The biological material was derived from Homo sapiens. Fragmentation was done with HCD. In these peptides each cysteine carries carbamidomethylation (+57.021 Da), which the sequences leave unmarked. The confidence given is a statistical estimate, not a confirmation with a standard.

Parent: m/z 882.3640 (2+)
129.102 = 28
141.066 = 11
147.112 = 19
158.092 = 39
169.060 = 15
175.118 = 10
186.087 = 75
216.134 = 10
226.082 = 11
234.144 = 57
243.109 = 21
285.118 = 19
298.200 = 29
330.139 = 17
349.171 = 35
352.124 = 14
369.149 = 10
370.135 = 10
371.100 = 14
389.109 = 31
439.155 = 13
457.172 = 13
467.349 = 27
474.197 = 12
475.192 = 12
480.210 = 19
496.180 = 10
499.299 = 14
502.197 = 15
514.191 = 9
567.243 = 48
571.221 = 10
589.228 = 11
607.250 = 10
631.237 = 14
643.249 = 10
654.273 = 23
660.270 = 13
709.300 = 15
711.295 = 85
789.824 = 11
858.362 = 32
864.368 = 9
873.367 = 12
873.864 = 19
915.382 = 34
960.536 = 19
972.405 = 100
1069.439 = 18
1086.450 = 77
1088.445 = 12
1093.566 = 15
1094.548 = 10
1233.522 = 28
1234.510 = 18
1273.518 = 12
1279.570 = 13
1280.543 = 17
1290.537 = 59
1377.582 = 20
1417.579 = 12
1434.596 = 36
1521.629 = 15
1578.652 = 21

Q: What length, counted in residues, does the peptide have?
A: The peptide is 19 residues long.

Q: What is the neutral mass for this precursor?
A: Computed: 1762.713 Da. Method: (m/z − 1.00728) × 2.

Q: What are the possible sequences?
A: NAGSGSGFNGGFGSSMDSK - near certain

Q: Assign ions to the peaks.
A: 147.11 y1 | 234.14 y2 | 349.17 y3 | 480.21 y4 | 567.24 y5 | 654.27 y6 | 711.30 y7 | 858.36 y8 | 915.38 y9 | 972.41 y10 | 1086.45 y11 | 1233.52 y12 | 1290.54 y13 | 1377.58 y14 | 1434.60 y15 | 1521.63 y16 | 1578.65 y17 | 789.82 y17 2+ | 186.09 b2 | 243.11 b3 | 330.14 b4 | 474.20 b6 | 129.10 y1-H2O | 216.13 y2-H2O | 1273.52 y13-NH3 | 1417.58 y15-NH3 | 169.06 b2-NH3 | 226.08 b3-NH3 | 369.15 b5-H2O | 370.14 b5-NH3 | 457.17 b6-NH3 | 514.19 b7-NH3 | 660.27 b8-H2O | 158.09 a2 | 873.37 parent-H2O 2+ | 873.86 parent-NH3 2+

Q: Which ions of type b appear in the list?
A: b2, b3, b4 and b6.

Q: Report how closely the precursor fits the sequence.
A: From the calculated m/z, 882.3681, an error of -4.7 ppm follows.

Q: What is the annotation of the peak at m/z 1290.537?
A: Ion: y13. m/z: 1290.537. Corresponds to the last 13 residues (GFNGGFGSSMDSK), charge 1+.

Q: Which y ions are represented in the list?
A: y1, y2, y3, y4, y5, y6, y7, y8, y9, y10, y11, y12, y13, y14, y15, y16 and y17.